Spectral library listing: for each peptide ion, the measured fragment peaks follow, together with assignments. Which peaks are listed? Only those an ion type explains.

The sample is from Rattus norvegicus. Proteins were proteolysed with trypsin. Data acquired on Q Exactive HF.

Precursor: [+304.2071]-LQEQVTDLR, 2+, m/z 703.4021
158.092 3 y1-NH3
175.119 18 y1
271.176 6 y2-NH3
288.203 98 y2
305.214 8 tag ion
386.167 2 int QEQ
386.202 2 y3-NH3
390.303 5 a1
403.230 2 y3
418.298 13 b1
487.251 2 y4-NH3
504.277 2 y4
518.362 2 a2
546.357 10 b2
603.346 2 y5
647.404 2 a3
675.399 12 b3
694.397 2 precursor-H2O^2
714.380 2 y6-NH3
731.405 9 y6
775.464 2 a4
803.458 16 b4
860.447 5 y7
874.531 2 a5
902.526 7 b5
971.476 2 y8-NH3
988.505 10 y8
1003.575 2 b6
1118.601 25 b7
1405.797 100 precursor
Certainty: confident, 99%

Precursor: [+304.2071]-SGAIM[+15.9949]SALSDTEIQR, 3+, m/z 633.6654
158.092 3 y1-NH3
175.119 20 y1
217.064 28 int M[+15.9949]S-H2O
235.075 8 int M[+15.9949]S
286.151 6 y2-NH3
303.178 6 y2
305.215 9 tag ion
392.246 4 b1
416.262 11 y3
433.157 3 int SDTE
449.269 9 b2
492.310 13 a3
520.305 100 b3
545.304 6 y4
646.352 44 y5
716.426 6 b5-CH4SO
761.379 27 y6
780.425 27 b5
803.458 4 b6-CH4SO
830.401 9 y7-H2O
848.410 80 y7
849.446 16 b6-H2O
867.457 8 b6
920.483 8 b7-H2O
938.495 7 b7
943.481 7 y8-H2O
961.495 59 y8
1032.532 14 y9
1101.550 6 y10-H2O
1119.565 31 y10
Certainty: confident, 99%

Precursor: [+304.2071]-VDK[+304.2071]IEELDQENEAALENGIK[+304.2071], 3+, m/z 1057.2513
305.214 12 tag ion
404.282 11 b1
451.319 69 y1
519.309 21 b2
564.403 13 y2
621.425 39 y3
735.468 50 y4
846.500 8 y5-H2O
847.487 8 y5-NH3
864.510 49 y5
951.611 13 b3
977.595 42 y6
1036.701 5 a4
1048.633 38 y7
1064.695 19 b4
1119.669 25 y8
1193.738 24 b5
1248.714 8 y9
1294.786 7 a6
1322.781 42 b6
1362.755 10 y10
1407.869 5 a7
1435.866 36 b7
1550.891 100 b8
1602.829 5 y12-NH3
1619.856 7 y12
1650.955 9 a9
1678.949 41 b9
1789.979 5 b10-H2O
1807.991 52 b10
1894.041 7 a11
1904.016 8 b11-H2O
1922.032 48 b11
2023.082 19 a12
2033.058 14 b12-H2O
2051.077 97 b12
2104.092 22 b13-H2O
2122.114 85 b13
2175.130 21 b14-H2O
2193.152 69 b14
2288.216 5 b15-H2O
2306.235 14 b15
2435.278 11 b16
2606.340 6 b18
2651.438 5 y18
Certainty: confident, 99%

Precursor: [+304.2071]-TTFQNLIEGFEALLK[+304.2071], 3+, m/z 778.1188
120.081 33 immonium F
177.102 6 int GF-CO
187.071 2 int EG
200.139 3 int NL-CO
201.087 2 int EA
205.097 4 int GF
228.134 2 int NL
243.109 5 int QN
243.134 4 int IE
277.118 7 int FE
300.155 5 int IEG
305.214 6 tag ion
334.140 6 int EGF
348.155 3 int FEA
405.177 2 int GFEA
406.262 4 b1
451.320 69 y1
463.182 4 int EGFE
489.299 3 b2-H2O
507.310 12 b2
564.404 53 y2
636.368 5 b3-H2O
654.378 24 b3
677.488 22 y3
748.525 20 y4
754.445 2 a4
782.437 39 b4
859.557 2 y5-H2O
868.486 3 a5
877.568 9 y5
879.453 5 b5-NH3
896.479 97 b5
981.570 9 a6
992.537 9 b6-NH3
1009.563 100 b6
1024.635 3 y6
1081.658 6 y7
1105.620 4 b7-NH3
1122.648 38 b7
1210.699 6 y8
1234.663 2 b8-NH3
1251.691 16 b8
1290.691 2 b9-H2O
1308.713 10 b9
Certainty: confident, 99%